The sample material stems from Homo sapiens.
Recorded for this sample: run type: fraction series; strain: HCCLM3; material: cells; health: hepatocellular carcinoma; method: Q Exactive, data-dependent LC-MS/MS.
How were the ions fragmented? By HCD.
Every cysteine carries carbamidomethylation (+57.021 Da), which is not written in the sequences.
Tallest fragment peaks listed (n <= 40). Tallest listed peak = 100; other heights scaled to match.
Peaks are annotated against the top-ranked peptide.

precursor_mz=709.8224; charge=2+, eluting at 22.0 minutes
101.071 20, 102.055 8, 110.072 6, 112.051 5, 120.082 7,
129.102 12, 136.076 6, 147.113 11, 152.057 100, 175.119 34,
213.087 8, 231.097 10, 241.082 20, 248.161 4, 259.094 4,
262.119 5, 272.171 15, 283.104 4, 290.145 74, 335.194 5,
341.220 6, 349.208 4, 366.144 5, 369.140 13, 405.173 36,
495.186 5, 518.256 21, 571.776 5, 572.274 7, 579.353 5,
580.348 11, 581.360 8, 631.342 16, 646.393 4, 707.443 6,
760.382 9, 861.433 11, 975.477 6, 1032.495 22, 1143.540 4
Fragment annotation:
y1 +R 175.119
y2 +D 290.145
y3 +N[Deamidated] 405.173
y4 +I 518.256
y5 +L 631.342
y6 +E 760.382
y7 +T 861.433
y8 +N 975.477
y9 +G 1032.495
b2 +EE 259.094
y10-H2O²⁺ 571.776
b2-H2O 241.082
b3-H2O 369.140
a1 102.055
a2 231.097
imm. Q 101.071
y10-H2O²⁺ 13C 572.274
Top hit: EEQGNTELIN[Deamidated]DR
Probability correct: 99%
Modifications: deamidation on N10
Monoisotopic mass: 1417.6321 Da
Error: -1.3 ppm
Share of listed intensity explained: 56%
Bonds covered: 10 of 11
Protein match: Myosin-9 (MYH9, P35579)
Protein positions: 1740-1751
Precursor neutral mass: 1417.630 Da